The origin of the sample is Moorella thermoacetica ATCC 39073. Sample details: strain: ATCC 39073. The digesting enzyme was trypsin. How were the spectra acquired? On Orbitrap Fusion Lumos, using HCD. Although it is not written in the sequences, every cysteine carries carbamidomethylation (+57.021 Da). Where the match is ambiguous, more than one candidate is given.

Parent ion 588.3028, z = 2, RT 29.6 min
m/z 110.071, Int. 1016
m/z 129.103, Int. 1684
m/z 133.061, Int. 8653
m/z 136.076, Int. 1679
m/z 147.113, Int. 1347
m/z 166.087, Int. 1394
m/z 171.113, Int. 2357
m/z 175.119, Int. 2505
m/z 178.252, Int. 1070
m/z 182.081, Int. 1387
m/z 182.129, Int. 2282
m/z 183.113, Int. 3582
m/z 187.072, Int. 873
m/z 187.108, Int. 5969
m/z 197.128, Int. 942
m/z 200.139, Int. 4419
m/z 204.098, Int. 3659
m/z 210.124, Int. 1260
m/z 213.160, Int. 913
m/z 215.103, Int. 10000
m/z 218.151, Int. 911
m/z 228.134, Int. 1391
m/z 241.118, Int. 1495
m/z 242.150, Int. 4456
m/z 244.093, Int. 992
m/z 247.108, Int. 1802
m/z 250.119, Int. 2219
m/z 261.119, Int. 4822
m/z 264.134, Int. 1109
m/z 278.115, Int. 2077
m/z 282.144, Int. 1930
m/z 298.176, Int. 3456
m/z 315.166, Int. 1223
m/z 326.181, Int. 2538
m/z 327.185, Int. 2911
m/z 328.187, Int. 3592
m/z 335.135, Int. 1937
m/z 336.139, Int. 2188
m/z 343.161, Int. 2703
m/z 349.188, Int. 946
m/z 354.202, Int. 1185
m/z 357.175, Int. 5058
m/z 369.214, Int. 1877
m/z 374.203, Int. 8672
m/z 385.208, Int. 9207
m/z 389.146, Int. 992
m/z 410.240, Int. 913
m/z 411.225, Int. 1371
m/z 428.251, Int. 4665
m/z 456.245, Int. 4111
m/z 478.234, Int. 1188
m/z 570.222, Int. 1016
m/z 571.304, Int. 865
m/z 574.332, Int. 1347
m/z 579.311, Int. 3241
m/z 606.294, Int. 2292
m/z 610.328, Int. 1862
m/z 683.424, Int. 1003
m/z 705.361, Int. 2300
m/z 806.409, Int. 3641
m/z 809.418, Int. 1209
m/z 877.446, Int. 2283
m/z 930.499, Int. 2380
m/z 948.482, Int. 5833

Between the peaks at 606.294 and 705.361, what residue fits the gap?
The residue mass of valine (V) is 99.068, which matches the gap of 99.067.

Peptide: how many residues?
Peptide length = 11 residues.

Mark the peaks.
147.113 → y_1
218.151 → y_2
349.188 → y_3
478.234 → y_4
606.294 → y_5
705.361 → y_6
806.409 → y_7
877.446 → y_8
948.482 → y_9
228.134 → b_2
129.103 → y_1-H2O
210.124 → b_2-H2O
282.144 → b_3-NH3
809.418 → b_8-H2O
200.139 → a_2
242.150 → VAA internal
357.175 → VQE internal

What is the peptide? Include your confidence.
* QVAATVQEMAK: 90%